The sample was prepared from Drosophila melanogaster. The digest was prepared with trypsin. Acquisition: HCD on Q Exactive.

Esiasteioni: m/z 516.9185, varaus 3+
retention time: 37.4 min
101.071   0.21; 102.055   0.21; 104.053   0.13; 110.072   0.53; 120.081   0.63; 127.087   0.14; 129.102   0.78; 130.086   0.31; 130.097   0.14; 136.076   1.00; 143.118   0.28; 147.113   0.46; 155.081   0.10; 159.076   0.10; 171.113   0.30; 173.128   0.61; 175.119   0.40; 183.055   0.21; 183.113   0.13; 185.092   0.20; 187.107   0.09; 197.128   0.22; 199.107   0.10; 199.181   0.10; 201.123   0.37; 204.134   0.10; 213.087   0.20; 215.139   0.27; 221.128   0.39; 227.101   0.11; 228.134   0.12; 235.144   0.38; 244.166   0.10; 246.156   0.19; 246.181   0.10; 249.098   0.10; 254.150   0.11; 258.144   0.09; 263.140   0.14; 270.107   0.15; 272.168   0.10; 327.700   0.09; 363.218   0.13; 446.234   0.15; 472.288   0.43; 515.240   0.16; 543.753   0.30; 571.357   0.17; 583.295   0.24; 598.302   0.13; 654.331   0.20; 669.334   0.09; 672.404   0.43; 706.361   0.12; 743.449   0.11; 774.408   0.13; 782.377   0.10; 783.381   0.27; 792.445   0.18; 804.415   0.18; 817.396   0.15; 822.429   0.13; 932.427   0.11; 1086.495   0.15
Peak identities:
* 102.055 = imm E
* 110.072 = imm H
* 136.076 = imm Y
* 175.119 = y1
* 235.144 = a2
* 246.156 = y2
* 254.150 = int VGP
* 258.144 = int TVG
* 263.140 = b2
* 270.107 = int GPD
* 446.234 = y4
* 515.240 = y9++
* 543.753 = y10++
* 583.295 = y5
* 654.331 = y6
* 817.396 = y7
* 932.427 = y8
* 1086.495 = y10
Leading candidate: VYTVGPDYAHAEAR
ID confidence: near certain
PTMs: none
Molecular formula: C69H101N19O22
Calculated monoisotopic mass: 1547.7369 Da
Mass error: -2.1 ppm
Explained intensity: 32%
Cleavages seen: 10 of 13
Protein: Inositol hexakisphosphate and diphosphoinositol-pentakisphosphate kinase (l(1)G0196, Q9VR59)
Position in protein: 272-285
Taxon: Drosophila melanogaster
Precursor neutral mass: 1547.734 Da